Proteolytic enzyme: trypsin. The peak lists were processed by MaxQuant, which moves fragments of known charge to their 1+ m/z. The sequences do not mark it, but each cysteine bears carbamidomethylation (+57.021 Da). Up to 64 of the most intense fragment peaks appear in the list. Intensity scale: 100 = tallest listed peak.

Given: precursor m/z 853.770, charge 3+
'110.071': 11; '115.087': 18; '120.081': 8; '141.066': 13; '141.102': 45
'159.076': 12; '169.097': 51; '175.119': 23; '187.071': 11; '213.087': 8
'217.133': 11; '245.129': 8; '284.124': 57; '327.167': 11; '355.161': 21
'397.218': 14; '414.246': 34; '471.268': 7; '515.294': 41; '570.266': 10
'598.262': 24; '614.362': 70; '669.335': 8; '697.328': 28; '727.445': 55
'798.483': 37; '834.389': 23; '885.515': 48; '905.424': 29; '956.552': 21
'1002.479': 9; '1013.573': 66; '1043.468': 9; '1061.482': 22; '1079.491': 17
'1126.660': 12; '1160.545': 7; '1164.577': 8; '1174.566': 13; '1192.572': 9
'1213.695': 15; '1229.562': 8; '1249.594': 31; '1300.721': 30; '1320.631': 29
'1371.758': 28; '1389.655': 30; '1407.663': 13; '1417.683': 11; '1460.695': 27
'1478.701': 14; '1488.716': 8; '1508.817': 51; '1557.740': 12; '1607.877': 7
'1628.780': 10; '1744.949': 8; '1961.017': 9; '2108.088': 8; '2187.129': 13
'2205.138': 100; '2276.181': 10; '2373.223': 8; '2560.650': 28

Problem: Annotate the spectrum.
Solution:
175.119: y1+
414.246: y4+
515.294: y5+
614.362: y6+
727.445: y7+
798.483: y8+
885.515: y9+
956.552: y10+
1013.573: y11+
1126.660: y12+
1213.695: y13+
1300.721: y14+
1371.758: y15+
1508.817: y16+
1607.877: y17+
1744.949: y18+
1961.017: y20+
2108.088: y21+
2205.138: y22+
2276.181: y23+
2373.223: y24+
187.071: b2+
284.124: b3+
355.161: b4+
397.218: y4-NH3+
2187.129: y22-H2O+
159.076: a2+
327.167: a4+
141.102: PA-CO internal
169.097: PA internal
213.087: DP internal
217.133: PF-CO internal
245.129: PF internal
598.262: PFSEH internal
697.328: PFSEHV internal
110.071: immonium H
120.081: immonium F

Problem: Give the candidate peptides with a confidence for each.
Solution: ADPAPFSEHVHASSLGASAIVTPAAR
Match confidence: 99%
Alternatives: none

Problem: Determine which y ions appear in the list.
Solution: y1, y4, y5, y6, y7, y8, y9, y10, y11, y12, y13, y14, y15, y16, y17, y18, y20, y21, y22, y23 and y24.

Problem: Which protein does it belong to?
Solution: Nuclear pore complex protein Nup205 (LOC118262744, A0A9R0CV45, Spodoptera frugiperda), residues 552 to 577 (shared; other genes: 2).

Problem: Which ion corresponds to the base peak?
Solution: The ion observed at m/z 2205.138 is y22+. It represents the last 22 residues (PFSEHVHASSLGASAIVTPAAR), charge 1+.